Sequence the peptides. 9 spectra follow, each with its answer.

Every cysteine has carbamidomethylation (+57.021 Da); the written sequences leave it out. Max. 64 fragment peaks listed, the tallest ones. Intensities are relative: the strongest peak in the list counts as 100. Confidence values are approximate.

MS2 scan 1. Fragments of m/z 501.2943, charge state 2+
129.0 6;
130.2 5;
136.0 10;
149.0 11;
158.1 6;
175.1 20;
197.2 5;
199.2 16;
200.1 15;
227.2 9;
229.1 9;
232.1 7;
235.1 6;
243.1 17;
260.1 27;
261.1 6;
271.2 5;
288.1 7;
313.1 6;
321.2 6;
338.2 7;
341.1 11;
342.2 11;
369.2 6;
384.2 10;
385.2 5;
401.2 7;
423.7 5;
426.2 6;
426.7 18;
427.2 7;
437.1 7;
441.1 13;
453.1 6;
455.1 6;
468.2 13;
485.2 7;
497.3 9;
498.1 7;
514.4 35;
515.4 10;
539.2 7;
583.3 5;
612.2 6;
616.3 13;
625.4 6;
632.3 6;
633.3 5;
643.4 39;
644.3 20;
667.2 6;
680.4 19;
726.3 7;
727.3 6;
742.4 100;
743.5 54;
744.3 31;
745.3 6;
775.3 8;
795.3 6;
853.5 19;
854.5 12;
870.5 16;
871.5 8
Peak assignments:
- y6, 742.4
- y6+i, 743.5
- y5, 643.4
- y4, 514.4
- b2, 260.1
- y5+i, 644.3
- y1, 175.1
- y7-NH3, 853.5
- y7-H2O²⁺, 426.7
- b2-NH3, 243.1
- y7, 870.5
- y7-NH3+i, 854.5
- b3-H2O, 341.1
- y4+i, 515.4
- y3-NH3, 384.2
- y4-NH3, 497.3
- y7+i, 871.5
- y3, 401.2
- y2, 288.1
- a2, 232.1
- y1-NH3, 158.1
- y5-H2O, 625.4
- b5-H2O, 583.3
- y2-NH3, 271.2
Best match: MQVEILLR
Est. probability: 99%

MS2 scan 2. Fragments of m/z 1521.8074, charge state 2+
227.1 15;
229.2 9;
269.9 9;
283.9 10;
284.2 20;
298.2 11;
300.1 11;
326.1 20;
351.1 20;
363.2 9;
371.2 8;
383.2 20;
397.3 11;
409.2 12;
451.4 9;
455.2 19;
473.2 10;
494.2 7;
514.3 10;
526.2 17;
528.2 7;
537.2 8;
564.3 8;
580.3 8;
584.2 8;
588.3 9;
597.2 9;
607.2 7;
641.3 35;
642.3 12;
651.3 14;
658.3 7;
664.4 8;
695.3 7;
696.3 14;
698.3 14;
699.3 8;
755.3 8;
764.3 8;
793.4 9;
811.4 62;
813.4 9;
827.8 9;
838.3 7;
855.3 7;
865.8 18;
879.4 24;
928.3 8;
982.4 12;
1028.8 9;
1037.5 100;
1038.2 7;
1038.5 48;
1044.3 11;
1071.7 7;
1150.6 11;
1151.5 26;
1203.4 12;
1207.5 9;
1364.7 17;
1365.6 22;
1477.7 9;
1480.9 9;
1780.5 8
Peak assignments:
- y8, 1037.5
- y6 or b8, 811.4
- y11, 1364.7
- b7, 696.3
- b11 or y9, 1150.6
- b4, 397.3
- b8-H2O or y6-H2O, 793.4
- y12, 1477.7
- y5, 664.4
- b6-H2O, 607.2
Best match: IGPEVEADIPEISSQLTLLPEFNYLVR
Est. probability: 90%

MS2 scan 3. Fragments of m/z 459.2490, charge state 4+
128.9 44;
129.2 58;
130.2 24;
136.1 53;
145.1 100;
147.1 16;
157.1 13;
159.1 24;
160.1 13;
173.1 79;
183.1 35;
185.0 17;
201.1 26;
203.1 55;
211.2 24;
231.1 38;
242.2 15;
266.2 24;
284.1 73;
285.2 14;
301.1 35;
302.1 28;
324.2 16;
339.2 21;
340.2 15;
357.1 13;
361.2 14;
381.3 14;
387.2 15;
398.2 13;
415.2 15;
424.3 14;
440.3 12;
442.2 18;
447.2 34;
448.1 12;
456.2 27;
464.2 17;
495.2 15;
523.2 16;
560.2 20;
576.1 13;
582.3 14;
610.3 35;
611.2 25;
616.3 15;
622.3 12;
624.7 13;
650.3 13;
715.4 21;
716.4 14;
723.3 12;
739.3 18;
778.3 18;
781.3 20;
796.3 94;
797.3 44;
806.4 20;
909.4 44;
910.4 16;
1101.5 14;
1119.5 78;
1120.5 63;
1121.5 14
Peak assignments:
- a2, 145.1
- y6, 796.3
- b2, 173.1
- y9, 1119.5
- y2, 284.1
- y9+i, 1120.5
- Imm-Y, 136.1
- y7, 909.4
- y6+i, 797.3
- y4, 610.3
- y3, 447.2
- b5-H2O, 456.2
- y2-H2O, 266.2
- b7, 715.4
- y9²⁺, 560.2
- y5, 739.3
- y6-H2O, 778.3
- y1, 147.1
- y7+i, 910.4
- y3+i, 448.1
Best match: TATEAIKPILGEYYHK
Est. probability: 99%

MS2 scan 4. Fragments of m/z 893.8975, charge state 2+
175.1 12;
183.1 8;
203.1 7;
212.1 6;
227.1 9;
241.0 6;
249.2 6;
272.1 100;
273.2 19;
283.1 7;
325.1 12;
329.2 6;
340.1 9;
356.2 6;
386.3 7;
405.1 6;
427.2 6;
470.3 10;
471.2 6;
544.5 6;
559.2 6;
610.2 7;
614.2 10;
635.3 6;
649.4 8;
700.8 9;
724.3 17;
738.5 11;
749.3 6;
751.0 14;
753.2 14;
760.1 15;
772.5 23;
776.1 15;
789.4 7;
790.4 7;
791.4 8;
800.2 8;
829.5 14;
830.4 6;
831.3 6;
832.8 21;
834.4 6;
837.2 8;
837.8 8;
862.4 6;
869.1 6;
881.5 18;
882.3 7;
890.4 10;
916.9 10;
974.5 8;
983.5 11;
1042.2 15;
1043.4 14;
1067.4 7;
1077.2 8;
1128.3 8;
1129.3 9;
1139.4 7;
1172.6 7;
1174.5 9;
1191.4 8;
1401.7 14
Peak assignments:
- y2, 272.1
- y9, 1042.2
- y14-H2O²⁺, 829.5
- y1, 175.1
- b5, 614.2
- y5, 649.4
- b9, 1067.4
- y7, 834.4
Best match: (pyro)-QYLPEMHANAFDDPR
Est. probability: 99%

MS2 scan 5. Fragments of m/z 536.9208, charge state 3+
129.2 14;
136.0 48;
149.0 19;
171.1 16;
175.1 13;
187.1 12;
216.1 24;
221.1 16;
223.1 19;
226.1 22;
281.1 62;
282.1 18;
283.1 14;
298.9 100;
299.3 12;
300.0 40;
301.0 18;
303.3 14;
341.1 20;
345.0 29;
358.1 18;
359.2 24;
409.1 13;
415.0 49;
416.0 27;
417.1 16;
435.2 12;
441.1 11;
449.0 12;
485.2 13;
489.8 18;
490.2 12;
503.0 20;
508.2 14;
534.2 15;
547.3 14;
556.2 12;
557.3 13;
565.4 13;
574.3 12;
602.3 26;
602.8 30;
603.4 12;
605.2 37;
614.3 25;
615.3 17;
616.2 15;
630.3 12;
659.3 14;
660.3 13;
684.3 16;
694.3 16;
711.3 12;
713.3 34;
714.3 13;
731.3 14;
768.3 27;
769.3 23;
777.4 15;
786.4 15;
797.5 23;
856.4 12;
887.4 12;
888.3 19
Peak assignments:
- y6³⁺, 281.1
- Imm-Y, 136.0
- b5, 605.2
- y9²⁺, 602.8
- b6, 768.3
- y7²⁺, 503.0
- y5, 694.3
- b4, 534.2
- y4-H2O, 547.3
- y2 or b5²⁺, 303.3
- y4, 565.4
- y1, 175.1
Best match: RFTEAYFEDM(ox)KR
Est. probability: 99%

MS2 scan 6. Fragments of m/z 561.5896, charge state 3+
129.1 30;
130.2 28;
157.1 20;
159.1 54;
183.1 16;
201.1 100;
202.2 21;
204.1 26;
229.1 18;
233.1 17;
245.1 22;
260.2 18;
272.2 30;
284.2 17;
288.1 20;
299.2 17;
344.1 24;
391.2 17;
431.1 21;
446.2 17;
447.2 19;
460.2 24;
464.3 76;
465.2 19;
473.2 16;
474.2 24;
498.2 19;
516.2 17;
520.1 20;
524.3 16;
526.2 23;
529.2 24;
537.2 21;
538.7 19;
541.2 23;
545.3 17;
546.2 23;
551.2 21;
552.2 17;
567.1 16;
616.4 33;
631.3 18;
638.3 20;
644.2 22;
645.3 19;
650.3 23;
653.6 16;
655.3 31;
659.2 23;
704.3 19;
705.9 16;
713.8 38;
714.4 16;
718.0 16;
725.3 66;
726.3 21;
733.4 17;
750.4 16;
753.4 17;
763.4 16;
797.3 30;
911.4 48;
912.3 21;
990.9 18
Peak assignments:
- a2, 201.1
- y4, 464.3
- y7, 725.3
- Imm-W, 159.1
- y9, 911.4
- y1-H2O, 129.1
- y2, 204.1
- b3, 344.1
- b5, 659.2
- y7+i, 726.3
- y5, 551.2
- y9+i, 912.3
- y6, 638.3
- y4+i, 465.2
- y4-NH3 or y9-H2O²⁺, 447.2
- b2, 229.1
- a5, 631.3
- y4-H2O, 446.2
- b4, 473.2
Best match: DIDEWIGESSSPYGK
Est. probability: 99%

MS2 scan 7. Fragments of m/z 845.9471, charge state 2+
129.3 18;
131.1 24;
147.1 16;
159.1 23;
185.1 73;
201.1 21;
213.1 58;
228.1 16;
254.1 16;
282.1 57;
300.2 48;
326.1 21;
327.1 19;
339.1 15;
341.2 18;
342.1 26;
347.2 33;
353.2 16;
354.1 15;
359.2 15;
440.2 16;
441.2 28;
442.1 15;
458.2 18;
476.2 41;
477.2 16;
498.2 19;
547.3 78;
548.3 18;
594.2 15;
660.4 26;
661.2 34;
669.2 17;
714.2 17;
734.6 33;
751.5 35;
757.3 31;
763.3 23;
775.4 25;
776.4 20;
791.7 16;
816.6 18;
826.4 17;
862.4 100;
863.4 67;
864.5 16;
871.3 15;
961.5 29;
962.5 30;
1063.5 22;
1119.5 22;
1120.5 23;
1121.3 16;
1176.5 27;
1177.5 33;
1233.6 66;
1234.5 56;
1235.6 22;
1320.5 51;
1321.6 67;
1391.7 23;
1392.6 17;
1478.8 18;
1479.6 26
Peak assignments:
- y8, 862.4
- y5, 547.3
- a2, 185.1
- y8+i, 863.4
- y13, 1233.6
- b2, 213.1
- b3-H2O, 282.1
- y13+i, 1234.5
- y14, 1320.5
- b3, 300.2
- y4, 476.2
- y14²⁺, 661.2
- y3, 347.2
- y7-H2O, 757.3
- y9, 961.5
- b5-NH3, 441.2
- y12, 1176.5
- y6, 660.4
- y7, 775.4
- y15, 1391.7
- y11, 1119.5
- b6-NH3, 498.2
- b5, 458.2
- y16, 1478.8
- y5+i, 548.3
- y15+i, 1392.6
- y1, 147.1
- b4-H2O, 353.2
- y4+i, 477.2
- b5-H2O, 440.2
Best match: VLSASGGGTVSDIAESIK
Est. probability: 99%

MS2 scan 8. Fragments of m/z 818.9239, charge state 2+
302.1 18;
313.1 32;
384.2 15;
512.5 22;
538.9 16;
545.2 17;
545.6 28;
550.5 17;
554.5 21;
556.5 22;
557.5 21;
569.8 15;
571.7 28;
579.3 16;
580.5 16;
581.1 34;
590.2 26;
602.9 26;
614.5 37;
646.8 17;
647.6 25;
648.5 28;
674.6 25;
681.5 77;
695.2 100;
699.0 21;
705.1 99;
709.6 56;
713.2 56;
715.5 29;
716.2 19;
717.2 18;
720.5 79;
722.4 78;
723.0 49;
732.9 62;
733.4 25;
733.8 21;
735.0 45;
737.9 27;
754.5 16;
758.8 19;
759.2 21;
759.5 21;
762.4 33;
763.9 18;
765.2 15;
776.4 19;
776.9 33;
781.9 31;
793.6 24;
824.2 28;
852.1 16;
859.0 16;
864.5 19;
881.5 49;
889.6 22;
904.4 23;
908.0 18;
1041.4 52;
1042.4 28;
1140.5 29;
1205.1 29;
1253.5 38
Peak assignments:
- y9, 1041.4
- y11, 1253.5
- b4, 313.1
- b8-H2O, 715.5
- y10, 1140.5
- y9+i, 1042.4
- b8, 733.4
- y8, 904.4
- y7, 776.4
- b5, 384.2
Best match: AAVAALVHQQTDAEGR
Est. probability: 99%

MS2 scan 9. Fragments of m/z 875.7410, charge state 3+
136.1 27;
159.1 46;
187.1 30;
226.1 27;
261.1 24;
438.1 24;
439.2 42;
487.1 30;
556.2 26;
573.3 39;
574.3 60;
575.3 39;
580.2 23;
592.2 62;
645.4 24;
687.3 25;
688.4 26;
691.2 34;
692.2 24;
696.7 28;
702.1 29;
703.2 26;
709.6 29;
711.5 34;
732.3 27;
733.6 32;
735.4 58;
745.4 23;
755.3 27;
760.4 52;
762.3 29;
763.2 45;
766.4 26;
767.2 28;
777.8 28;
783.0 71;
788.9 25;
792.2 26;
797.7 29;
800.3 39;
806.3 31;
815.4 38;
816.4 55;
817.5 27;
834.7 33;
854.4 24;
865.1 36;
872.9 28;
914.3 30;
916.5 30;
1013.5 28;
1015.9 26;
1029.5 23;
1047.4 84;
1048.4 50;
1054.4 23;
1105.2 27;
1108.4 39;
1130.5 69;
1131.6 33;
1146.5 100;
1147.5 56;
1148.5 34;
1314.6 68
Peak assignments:
- y11 or b11, 1146.5
- y10, 1047.4
- y5, 592.2
- y10+i, 1048.4
- Imm-W, 159.1
- b8²⁺ or y8²⁺, 439.2
- b5, 573.3
- y6, 691.2
- y14²⁺, 797.7
- y7, 762.3
- b10-H2O, 1013.5
- b2, 226.1
- b5-NH3, 556.2
- y14-H2O²⁺, 788.9
- y7-NH3, 745.4
Best match: KPTVFSCGPGDWFVGNNAVNSDEK
Est. probability: 90%

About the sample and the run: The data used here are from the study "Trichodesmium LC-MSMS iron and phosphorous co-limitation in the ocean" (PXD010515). Organism(s): Trichodesmium erythraeum IMS101. Conditions of this sample: strain: IMS101. Digestion: trypsin. The spectra were recorded on Orbitrap Fusion. Fragment tolerance: 0.5 m/z.